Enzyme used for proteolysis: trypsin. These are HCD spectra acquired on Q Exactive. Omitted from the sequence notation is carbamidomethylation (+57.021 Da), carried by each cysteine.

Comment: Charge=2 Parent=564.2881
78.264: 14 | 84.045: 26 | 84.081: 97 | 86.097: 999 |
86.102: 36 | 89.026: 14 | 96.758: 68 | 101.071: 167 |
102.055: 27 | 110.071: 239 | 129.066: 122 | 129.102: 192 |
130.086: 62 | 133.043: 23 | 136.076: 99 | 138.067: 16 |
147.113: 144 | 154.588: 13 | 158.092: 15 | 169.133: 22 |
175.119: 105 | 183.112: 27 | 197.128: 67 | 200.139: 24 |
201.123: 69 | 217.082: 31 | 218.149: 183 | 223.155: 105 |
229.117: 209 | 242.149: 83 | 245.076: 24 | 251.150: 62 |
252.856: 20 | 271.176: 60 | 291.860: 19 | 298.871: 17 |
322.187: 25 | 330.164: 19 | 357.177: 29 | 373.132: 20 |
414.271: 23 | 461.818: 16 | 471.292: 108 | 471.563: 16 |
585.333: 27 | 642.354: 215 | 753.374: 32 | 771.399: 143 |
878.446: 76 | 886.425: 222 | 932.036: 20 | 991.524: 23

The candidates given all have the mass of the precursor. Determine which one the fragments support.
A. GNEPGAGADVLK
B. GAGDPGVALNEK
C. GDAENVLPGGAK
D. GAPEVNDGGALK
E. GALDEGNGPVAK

Best fit: E

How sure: firm
What each peak is:
147.113: y1 +K
218.149: y2 +A
414.271: y4 +PV
471.292: y5 +G
585.333: y6 +N
642.354: y7 +G
771.399: y8 +E
886.425: y9 +D
129.066: b2 +GA
242.149: b3 +L
357.177: b4 +D
129.102: y1-H2O
130.086: y1-NH3
200.139: y2-H2O
201.123: y2-NH3
101.071: a2
169.133: int. PV-CO
197.128: int. PV
217.082: int. DE-CO
229.117: int. LD
245.076: int. DE
84.045: E-H2O immonium
84.081: K-NH3 immonium
86.097: L/I immonium
102.055: E immonium